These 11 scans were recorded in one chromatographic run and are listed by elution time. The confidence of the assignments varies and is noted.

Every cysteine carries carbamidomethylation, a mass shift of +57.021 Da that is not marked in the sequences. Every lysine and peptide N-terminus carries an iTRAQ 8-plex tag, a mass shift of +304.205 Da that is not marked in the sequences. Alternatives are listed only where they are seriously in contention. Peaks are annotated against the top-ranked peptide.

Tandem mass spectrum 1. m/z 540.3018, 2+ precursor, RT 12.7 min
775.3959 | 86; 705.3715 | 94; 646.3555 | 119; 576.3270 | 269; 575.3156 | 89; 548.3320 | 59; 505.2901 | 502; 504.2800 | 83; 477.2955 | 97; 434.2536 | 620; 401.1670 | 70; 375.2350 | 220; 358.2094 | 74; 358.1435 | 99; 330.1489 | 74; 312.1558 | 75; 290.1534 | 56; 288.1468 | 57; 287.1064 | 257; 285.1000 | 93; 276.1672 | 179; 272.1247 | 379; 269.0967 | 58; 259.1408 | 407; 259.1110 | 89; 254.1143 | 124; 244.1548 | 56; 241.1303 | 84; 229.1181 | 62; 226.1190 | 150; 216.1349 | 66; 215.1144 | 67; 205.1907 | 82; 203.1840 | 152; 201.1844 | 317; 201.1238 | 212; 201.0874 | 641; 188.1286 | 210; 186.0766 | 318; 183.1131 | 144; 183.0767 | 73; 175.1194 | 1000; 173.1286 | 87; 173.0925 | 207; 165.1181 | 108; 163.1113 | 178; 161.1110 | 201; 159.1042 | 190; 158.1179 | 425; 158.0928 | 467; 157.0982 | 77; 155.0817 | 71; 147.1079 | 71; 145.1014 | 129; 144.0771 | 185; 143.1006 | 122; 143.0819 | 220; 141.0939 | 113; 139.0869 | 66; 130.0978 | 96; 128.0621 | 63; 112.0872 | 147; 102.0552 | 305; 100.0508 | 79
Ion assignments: 175.1194 (y1+), 276.1672 (y2+), 375.2350 (y3+), 504.2800 (y4+), 575.3156 (y5+), 646.3555 (y6+), 434.2536 (b1+), 505.2901 (b2+), 576.3270 (b3+), 705.3715 (b4+), 158.0928 (y1-NH3+), 259.1408 (y2-NH3+), 358.2094 (y3-NH3+), 477.2955 (a2+), 548.3320 (a3+), 254.1143 (AAE-H2O internal), 272.1247 (AAE internal), 102.0552 (immonium E), 112.0872 (immonium R-NH3)
Plausible peptides:
#1 EAAEVTR (prob. 95%)
Mass error: -3.2 ppm
Order not fixed by the main ion series: none

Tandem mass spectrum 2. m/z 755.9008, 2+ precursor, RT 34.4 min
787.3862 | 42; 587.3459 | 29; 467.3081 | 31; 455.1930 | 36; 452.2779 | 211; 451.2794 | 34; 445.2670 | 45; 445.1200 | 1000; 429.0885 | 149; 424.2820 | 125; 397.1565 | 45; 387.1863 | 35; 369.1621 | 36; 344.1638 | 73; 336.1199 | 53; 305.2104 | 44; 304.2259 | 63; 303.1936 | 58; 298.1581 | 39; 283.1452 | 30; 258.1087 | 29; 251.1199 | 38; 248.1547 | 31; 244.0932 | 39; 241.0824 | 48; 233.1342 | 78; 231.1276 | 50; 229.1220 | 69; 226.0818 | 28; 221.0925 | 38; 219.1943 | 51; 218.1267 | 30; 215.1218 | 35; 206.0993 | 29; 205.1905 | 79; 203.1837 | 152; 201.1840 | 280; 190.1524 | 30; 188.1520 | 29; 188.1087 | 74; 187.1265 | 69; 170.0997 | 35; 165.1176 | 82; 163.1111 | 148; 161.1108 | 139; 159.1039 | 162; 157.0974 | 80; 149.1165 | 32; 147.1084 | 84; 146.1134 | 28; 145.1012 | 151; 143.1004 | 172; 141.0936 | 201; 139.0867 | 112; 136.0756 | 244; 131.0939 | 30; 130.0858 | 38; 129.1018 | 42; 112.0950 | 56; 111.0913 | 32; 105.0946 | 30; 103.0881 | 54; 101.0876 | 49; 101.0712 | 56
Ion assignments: none made
Plausible peptides: none found

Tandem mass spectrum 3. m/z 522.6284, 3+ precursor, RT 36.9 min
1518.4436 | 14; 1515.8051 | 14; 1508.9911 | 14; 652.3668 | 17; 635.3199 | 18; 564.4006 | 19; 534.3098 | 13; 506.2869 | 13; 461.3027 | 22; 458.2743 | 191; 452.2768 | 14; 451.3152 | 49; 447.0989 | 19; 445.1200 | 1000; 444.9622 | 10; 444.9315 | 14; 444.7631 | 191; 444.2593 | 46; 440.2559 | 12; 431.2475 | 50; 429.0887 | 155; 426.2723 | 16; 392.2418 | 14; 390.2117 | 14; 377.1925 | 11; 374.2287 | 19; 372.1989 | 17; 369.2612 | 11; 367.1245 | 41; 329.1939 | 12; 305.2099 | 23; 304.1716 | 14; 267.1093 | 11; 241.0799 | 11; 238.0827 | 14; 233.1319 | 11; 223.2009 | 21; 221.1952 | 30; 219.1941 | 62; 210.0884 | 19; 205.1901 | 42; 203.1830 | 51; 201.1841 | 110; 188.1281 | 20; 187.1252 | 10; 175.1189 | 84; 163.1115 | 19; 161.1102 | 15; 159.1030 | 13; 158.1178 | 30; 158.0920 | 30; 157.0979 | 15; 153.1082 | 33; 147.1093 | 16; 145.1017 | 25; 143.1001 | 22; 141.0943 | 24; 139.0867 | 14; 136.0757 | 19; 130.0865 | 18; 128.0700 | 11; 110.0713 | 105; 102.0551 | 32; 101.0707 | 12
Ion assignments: none made
Plausible peptides: unknown

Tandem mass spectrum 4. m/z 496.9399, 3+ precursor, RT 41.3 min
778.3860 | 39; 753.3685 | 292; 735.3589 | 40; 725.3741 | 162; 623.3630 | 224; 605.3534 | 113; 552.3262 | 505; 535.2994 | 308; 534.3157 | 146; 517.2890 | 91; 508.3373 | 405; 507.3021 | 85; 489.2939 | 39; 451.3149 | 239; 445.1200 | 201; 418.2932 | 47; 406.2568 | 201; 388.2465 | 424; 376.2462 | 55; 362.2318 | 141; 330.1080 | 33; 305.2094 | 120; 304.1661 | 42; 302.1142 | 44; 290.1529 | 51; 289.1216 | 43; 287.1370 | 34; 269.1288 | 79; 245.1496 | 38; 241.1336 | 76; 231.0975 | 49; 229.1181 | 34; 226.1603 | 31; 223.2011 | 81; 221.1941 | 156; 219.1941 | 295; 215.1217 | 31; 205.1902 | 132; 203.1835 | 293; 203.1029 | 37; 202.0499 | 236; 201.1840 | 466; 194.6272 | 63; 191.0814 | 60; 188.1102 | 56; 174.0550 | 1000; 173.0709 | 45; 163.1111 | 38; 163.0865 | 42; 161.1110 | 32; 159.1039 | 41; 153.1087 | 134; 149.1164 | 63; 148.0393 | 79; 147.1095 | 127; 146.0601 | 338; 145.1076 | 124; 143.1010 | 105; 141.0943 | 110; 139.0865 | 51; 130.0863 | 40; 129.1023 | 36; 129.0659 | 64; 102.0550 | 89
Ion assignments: none made
Plausible peptides: none found

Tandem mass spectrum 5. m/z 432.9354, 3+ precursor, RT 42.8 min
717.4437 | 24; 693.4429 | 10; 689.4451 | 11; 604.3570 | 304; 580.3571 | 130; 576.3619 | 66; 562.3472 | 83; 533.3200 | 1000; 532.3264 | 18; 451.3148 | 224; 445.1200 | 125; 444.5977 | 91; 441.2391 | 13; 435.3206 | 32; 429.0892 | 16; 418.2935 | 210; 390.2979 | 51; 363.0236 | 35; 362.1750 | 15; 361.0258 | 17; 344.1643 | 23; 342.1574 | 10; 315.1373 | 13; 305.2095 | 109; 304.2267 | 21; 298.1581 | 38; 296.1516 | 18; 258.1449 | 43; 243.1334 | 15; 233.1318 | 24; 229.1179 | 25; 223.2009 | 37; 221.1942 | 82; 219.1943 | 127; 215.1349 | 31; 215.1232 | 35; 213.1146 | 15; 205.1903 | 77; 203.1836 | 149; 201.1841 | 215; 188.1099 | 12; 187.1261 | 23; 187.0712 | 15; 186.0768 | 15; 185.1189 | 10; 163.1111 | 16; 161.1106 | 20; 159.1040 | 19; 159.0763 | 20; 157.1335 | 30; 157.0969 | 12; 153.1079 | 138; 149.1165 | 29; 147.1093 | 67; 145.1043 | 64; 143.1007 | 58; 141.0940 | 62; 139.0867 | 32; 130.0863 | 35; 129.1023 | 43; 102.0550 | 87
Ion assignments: none made
Plausible peptides: no confident match

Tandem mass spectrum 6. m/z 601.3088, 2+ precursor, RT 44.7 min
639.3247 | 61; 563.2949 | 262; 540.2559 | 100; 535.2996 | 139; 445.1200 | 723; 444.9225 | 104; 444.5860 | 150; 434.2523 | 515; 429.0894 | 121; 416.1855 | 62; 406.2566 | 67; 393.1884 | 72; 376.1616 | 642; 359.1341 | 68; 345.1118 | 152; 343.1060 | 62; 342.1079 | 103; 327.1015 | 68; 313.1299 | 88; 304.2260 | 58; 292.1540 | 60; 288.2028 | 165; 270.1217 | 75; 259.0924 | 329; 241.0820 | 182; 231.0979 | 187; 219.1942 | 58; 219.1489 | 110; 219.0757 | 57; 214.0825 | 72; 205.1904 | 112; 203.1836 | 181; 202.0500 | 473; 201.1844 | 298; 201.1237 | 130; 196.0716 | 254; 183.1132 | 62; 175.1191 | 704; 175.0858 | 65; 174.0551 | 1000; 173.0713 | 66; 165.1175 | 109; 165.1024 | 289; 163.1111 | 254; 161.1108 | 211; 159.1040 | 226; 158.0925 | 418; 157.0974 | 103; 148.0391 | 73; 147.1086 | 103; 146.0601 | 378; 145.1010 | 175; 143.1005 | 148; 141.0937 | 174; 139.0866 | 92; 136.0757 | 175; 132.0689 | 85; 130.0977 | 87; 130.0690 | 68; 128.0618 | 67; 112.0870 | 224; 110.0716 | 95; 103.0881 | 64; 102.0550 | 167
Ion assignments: none made
Plausible peptides: none found

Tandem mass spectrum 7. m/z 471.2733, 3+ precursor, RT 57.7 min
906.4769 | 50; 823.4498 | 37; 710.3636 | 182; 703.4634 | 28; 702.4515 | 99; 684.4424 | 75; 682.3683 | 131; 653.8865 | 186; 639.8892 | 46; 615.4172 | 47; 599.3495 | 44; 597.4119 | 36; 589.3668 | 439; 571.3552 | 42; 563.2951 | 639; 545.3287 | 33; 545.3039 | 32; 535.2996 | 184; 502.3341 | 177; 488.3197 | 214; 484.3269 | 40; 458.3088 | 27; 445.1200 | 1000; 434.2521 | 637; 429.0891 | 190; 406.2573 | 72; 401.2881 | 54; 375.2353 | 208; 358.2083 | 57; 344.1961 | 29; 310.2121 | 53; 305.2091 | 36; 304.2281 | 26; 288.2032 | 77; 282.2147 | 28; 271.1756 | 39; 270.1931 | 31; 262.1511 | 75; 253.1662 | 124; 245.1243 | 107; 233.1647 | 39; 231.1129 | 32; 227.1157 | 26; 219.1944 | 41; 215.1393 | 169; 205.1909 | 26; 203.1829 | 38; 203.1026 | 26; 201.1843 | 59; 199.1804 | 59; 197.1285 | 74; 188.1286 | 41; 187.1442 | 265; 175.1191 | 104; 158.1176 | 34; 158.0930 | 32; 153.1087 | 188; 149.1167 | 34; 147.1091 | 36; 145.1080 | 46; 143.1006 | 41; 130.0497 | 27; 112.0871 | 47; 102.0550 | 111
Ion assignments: 262.1511 (y2+), 375.2353 (y3+), 488.3197 (y4+), 589.3668 (y5+), 702.4515 (y6+), 434.2521 (b1+), 563.2951 (b2+), 710.3636 (b3+), 823.4498 (b4+), 653.8865 (b8++), 245.1243 (y2-NH3+), 358.2083 (y3-NH3+), 571.3552 (y5-H2O+), 684.4424 (y6-H2O+), 406.2573 (a1+), 535.2996 (a2+), 682.3683 (a3+), 187.1442 (LT-CO internal), 197.1285 (LT-H2O internal), 215.1393 (LT internal), 270.1931 (IR internal), 484.3269 (TLIR internal), 102.0550 (immonium E), 112.0871 (immonium R-NH3), 305.2091 (cleaved tag), 703.4634 (y6+ isotope)
Plausible peptides:
#1 EEFLTLIRS (prob. 99%)
Mass error: -3.2 ppm
From protein: GTP cyclohydrolase 1 (Gch1, P22288)
Order not fixed by the main ion series: none

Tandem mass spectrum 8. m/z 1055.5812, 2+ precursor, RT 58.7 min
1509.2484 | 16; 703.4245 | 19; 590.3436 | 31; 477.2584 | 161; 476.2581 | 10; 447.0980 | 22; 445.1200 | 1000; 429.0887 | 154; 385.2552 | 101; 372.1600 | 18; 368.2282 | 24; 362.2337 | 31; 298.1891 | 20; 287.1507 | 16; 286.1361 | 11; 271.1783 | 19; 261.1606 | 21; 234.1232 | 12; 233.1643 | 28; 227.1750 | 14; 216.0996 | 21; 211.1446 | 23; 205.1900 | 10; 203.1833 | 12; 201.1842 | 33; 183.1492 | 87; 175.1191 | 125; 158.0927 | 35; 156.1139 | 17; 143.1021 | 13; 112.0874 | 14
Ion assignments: 175.1191 (y1+), 385.2552 (y3+), 362.2337 (b1+), 477.2584 (b2+), 590.3436 (b3+), 703.4245 (b4+), 158.0927 (y1-NH3+), 271.1783 (y2-NH3+), 368.2282 (y3-NH3+), 112.0874 (immonium R-NH3)
Plausible peptides:
#1 GDLLFLTNFREDPIR (prob. 90%)
Mass error: -2.2 ppm
Order not fixed by the main ion series: F5-D12, P13-I14

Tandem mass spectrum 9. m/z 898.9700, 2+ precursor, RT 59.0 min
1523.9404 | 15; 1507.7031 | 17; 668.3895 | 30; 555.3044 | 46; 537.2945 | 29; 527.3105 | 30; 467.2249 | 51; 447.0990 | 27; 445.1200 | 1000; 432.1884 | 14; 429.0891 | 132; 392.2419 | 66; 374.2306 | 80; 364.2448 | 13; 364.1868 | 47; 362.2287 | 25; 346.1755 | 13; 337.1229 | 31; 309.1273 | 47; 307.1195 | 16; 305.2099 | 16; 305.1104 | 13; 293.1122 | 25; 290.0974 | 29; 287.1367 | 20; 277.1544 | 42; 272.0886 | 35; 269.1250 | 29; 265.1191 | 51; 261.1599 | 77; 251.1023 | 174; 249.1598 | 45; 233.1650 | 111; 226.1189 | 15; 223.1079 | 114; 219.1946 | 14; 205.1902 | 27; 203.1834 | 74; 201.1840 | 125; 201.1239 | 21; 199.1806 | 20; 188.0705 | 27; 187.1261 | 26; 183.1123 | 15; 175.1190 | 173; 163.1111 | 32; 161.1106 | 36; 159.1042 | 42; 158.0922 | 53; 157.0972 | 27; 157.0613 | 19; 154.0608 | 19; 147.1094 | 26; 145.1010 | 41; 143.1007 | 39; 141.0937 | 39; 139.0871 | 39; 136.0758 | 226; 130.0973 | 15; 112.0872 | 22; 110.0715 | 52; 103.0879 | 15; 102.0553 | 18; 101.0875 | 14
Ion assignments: none made
Plausible peptides: unidentified

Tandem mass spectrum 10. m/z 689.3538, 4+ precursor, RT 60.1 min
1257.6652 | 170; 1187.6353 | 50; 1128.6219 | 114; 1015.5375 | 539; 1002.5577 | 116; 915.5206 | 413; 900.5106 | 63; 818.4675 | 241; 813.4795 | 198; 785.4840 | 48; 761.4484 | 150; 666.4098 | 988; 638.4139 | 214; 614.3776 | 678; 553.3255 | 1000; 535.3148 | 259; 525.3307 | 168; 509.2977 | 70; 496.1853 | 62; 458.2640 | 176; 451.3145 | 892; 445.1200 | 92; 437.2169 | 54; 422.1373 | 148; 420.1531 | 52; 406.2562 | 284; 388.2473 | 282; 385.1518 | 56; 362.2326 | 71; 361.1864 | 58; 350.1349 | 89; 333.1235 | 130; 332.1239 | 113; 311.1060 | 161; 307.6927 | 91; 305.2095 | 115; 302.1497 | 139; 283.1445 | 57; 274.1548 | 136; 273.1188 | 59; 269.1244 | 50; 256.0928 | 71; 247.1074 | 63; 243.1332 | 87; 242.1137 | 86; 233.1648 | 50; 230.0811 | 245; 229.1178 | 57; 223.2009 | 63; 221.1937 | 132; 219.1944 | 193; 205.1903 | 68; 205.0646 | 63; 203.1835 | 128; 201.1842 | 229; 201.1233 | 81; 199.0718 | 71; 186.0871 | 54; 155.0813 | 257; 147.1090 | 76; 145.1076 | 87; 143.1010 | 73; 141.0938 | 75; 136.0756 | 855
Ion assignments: 451.3145 (y1+), 614.3776 (y2+), 307.6927 (y2++), 761.4484 (y3+), 818.4675 (y4+), 915.5206 (y5+), 458.2640 (y5++), 1002.5577 (y6+), 1187.6353 (y8+), 406.2562 (b1+), 553.3255 (b2+), 666.4098 (b3+), 813.4795 (b4+), 900.5106 (b5+), 1015.5375 (b6+), 1128.6219 (b7+), 1257.6652 (b8+), 535.3148 (b2-H2O+), 525.3307 (a2+), 638.4139 (a3+), 785.4840 (a4+), 155.0813 (PG internal), 186.0871 (GQ internal), 201.1233 (DL-CO internal), 205.0646 (M[Oxidation]G internal), 229.1178 (DL internal), 242.1137 (SPG internal), 243.1332 (LE internal), 273.1188 (GQS internal), 302.1497 (PGF internal), 311.1060 (YM[Oxidation] internal), 332.1239 (FSD-H2O internal), 333.1235 (M[Oxidation]GQ internal), 350.1349 (FSD internal), 420.1531 (M[Oxidation]GQS internal), 496.1853 (YM[Oxidation]GQ internal), 136.0756 (immonium Y), 305.2095 (cleaved tag)
Plausible peptides:
#1 TFIFSDLEYM[Oxidation]GQSPGFYK (prob. 99%)
Mass error: -0.4 ppm
From protein: Tryptophan--tRNA ligase, cytoplasmic (Wars1, Q6P7B0)
Order not fixed by the main ion series: Y9-M10, G11-Q12

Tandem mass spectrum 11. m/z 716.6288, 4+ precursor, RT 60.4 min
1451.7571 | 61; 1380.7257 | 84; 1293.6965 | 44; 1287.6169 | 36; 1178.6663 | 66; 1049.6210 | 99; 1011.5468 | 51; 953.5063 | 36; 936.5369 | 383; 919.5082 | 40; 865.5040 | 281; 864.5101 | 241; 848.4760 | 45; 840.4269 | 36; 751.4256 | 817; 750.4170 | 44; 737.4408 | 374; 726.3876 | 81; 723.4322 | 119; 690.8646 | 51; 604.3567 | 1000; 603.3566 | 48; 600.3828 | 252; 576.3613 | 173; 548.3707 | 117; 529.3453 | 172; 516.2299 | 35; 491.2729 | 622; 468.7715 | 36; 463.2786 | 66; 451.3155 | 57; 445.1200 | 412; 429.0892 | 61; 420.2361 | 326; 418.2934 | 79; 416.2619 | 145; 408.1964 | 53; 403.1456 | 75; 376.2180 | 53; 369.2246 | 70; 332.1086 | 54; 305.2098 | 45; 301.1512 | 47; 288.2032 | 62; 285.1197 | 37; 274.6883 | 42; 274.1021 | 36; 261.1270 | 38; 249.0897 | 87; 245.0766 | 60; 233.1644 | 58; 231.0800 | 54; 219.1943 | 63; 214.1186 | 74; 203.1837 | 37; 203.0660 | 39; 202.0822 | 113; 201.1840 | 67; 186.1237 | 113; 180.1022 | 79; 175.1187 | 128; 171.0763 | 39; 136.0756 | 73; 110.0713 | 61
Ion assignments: 175.1187 (y1+), 288.2032 (y2+), 416.2619 (y3+), 529.3453 (y4+), 600.3828 (y5+), 737.4408 (y6+), 369.2246 (y6++), 865.5040 (y7+), 936.5369 (y8+), 468.7715 (y8++), 1049.6210 (y9+), 1178.6663 (y10+), 1293.6965 (y11+), 1380.7257 (y12+), 690.8646 (y12++), 1451.7571 (y13+), 726.3876 (y13++), 420.2361 (b1+), 491.2729 (b2+), 604.3567 (b3+), 751.4256 (b4+), 864.5101 (b5+), 1011.5468 (b6+), 848.4760 (y7-NH3+), 919.5082 (y8-NH3+), 463.2786 (a2+), 576.3613 (a3+), 723.4322 (a4+), 186.1237 (NV-CO internal), 202.0822 (SN internal), 203.0660 (SD internal), 214.1186 (NV internal), 231.0800 (M[Oxidation]T-H2O internal), 245.0766 (DE internal), 249.0897 (M[Oxidation]T internal), 261.1270 (IM[Oxidation] internal), 274.1021 (ASD internal), 301.1512 (SNV internal), 332.1086 (SDE internal), 403.1456 (ASDE internal), 408.1964 (FIM[Oxidation] internal), 110.0713 (immonium H), 305.2098 (cleaved tag)
Plausible peptides:
#1 DAIFIM[Oxidation]TSNVASDEIAQHALQLR (prob. 99%)
Mass error: +0.3 ppm
Order not fixed by the main ion series: T7-V10

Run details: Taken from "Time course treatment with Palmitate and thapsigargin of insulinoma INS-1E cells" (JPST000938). Sample from Rattus rattus. Sample details: material: INS-1E insulinoma cells; strain: INS-1E. The proteins had been digested by trypsin. The measurements used LTQ Orbitrap Velos as the mass spectrometer and HCD for fragmentation.